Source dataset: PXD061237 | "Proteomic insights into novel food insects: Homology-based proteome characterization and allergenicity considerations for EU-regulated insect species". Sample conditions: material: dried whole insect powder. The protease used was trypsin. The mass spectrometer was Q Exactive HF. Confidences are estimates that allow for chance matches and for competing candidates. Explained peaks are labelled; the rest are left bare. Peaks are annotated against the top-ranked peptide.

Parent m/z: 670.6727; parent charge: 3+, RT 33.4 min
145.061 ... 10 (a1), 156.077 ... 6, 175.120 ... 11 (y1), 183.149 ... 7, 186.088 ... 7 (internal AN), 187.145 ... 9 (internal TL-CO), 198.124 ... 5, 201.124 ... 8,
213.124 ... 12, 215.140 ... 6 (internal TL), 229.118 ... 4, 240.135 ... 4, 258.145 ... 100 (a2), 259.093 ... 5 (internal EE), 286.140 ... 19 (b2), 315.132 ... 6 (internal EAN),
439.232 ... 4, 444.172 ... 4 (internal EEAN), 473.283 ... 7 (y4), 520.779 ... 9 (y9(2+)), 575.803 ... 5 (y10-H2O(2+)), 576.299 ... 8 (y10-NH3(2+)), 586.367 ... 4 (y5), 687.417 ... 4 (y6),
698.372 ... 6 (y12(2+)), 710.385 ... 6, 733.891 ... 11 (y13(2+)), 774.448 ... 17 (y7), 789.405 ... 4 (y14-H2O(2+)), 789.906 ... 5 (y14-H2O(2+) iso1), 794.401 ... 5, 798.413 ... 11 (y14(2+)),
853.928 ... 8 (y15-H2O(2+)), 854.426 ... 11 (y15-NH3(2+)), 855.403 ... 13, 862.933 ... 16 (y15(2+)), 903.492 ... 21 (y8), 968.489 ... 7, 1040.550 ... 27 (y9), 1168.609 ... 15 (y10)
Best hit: [Carbamidomethyl]-DLEEANIQHESTLANLR (uncertain, 60%); D[Carbamidomethyl]LEEANIQHESTLANLR (outside chance, 5%)
The peaks do not settle the modification site.
Measured neutral mass: 2008.996 Da